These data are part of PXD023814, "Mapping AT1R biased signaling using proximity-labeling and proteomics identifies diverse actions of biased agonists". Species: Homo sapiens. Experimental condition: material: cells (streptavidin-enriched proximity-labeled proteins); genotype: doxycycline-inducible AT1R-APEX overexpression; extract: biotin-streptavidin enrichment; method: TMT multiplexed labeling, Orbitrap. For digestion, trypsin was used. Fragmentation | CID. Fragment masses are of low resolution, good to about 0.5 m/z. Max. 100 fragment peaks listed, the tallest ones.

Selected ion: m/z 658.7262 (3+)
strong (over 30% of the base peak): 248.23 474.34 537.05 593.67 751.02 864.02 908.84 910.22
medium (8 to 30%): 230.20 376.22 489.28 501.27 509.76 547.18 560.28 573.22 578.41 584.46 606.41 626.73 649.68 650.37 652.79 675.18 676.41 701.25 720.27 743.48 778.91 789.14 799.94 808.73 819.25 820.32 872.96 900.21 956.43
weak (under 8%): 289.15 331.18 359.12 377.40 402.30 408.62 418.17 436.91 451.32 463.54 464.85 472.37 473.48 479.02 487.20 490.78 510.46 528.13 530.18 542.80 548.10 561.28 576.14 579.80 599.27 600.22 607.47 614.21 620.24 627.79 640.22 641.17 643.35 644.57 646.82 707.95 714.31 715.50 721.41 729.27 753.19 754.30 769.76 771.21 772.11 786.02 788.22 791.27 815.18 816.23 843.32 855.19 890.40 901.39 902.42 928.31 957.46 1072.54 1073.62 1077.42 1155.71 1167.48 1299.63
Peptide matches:
1. [+229.1629]-ELQDK[+229.1629]FEHLK[+229.1629] (prob. 80%)
Neutral mass: 1973.157 Da
Peak annotations: 331.18 a1, 359.12 b1, 376.22 y1, 377.40 y1 isotope, 489.28 y2, 537.05 b5++, 652.79 parent-H2O+++, 675.18 b7++, 808.73 y9++, 1072.54 b5